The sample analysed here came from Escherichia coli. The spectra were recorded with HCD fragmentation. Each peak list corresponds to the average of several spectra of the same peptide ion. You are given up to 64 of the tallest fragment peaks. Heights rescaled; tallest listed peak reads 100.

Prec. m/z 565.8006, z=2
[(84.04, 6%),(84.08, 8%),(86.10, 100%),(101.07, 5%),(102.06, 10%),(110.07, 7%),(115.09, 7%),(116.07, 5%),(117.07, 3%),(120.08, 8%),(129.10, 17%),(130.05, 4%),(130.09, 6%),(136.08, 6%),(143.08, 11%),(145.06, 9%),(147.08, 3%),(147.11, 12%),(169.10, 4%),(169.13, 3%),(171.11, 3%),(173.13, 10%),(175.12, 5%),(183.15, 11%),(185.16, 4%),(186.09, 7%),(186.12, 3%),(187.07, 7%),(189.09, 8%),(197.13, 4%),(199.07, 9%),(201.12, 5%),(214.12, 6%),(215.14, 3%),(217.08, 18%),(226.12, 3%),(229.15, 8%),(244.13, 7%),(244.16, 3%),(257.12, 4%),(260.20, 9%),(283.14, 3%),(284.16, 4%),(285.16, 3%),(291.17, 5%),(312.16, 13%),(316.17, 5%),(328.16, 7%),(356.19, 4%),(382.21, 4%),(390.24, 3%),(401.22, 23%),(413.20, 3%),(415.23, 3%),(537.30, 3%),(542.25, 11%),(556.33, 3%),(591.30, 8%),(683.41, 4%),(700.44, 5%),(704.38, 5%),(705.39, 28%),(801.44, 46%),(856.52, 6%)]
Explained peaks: y1 +K (147.11); y2 +I (260.20); y5 +SDE (591.30); y6 +L (704.38); y7 +P (801.44); y7++ (401.22); b2 +DT (217.08); y1-H2O (129.10); y1-NH3 (130.09); b2-H2O (199.07); b3-H2O (312.16); a2 (189.09); internal LS-CO (173.13); internal TI-H2O (197.13); internal LS (201.12); internal TI (215.14); internal PLSD (413.20); internal PLSDE (542.25); immonium E-H2O (84.04); immonium K-NH3 (84.08); immonium L/I (86.10); immonium E (102.06)
Matches:
* DTIPLSDEIK | 0.99
Modifications: none
Formula: C49H83N11O19
Calculated mass: 1129.5867 Da
Share of listed intensity explained: 59%
Backbone bonds with an ion: 6 of 9
Residues whose order the peaks leave open: D1-T2, S6-E8